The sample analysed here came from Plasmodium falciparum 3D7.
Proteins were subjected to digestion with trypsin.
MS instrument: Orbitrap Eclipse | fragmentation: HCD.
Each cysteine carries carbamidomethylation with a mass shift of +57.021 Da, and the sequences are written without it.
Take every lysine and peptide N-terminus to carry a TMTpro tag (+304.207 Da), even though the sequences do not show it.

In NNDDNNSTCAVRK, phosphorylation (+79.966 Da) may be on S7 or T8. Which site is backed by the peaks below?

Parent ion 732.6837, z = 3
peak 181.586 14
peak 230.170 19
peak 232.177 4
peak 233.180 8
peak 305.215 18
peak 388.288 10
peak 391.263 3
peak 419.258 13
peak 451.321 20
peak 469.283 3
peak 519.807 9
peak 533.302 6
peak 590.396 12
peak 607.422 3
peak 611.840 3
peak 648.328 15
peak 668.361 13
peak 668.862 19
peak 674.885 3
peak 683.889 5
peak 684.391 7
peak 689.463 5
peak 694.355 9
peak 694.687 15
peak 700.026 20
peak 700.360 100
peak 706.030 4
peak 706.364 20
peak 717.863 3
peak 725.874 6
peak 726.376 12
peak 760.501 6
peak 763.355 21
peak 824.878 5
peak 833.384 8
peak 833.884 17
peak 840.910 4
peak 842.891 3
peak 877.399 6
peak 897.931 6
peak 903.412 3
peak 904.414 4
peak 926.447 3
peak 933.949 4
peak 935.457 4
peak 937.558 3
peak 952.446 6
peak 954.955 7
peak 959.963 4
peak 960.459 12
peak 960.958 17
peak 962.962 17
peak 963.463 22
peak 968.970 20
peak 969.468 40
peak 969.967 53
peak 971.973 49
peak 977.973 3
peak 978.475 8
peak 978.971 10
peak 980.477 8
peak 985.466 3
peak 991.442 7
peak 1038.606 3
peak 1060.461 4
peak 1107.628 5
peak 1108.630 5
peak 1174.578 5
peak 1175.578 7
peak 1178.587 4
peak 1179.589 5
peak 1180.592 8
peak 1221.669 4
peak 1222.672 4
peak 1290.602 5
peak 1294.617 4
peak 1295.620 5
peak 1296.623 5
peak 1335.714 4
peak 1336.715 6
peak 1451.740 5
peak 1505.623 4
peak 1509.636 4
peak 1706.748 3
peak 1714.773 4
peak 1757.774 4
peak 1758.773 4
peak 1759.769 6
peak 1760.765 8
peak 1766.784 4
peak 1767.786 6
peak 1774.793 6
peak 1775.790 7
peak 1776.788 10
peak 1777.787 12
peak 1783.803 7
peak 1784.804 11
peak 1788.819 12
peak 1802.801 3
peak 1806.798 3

The peptide is NNDDNNS[+79.9663]TCAVRK, with the modification on S7. It is S7, and not T8, that fits y6^2 at 519.807 and y6 at 1038.606.

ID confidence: confident
Ions assigned:
* 305.215 = whole tag
* 391.263 = a1
* 419.258 = b1
* 451.321 = y1
* 469.283 = y5^2
* 519.807 = y6^2
* 533.302 = b2
* 590.396 = y2-17
* 607.422 = y2
* 648.328 = b3
* 668.361 = y9-98^2
* 668.862 = y9-98^2 M+1
* 689.463 = y3-17
* 700.026 = precursor-98^3
* 725.874 = y10-98^2
* 760.501 = y4-17
* 763.355 = b4
* 877.399 = b5
* 937.558 = y5
* 991.442 = b6
* 1038.606 = y6
* 1060.461 = b7-98
* 1107.628 = y7-98
* 1108.630 = y7-98 M+1
* 1221.669 = y8-98
* 1222.672 = y8-98 M+1
* 1335.714 = y9-98
* 1336.715 = y9-98 M+1
* 1759.769 = y12-18
* 1760.765 = y12-17
* 1777.787 = y12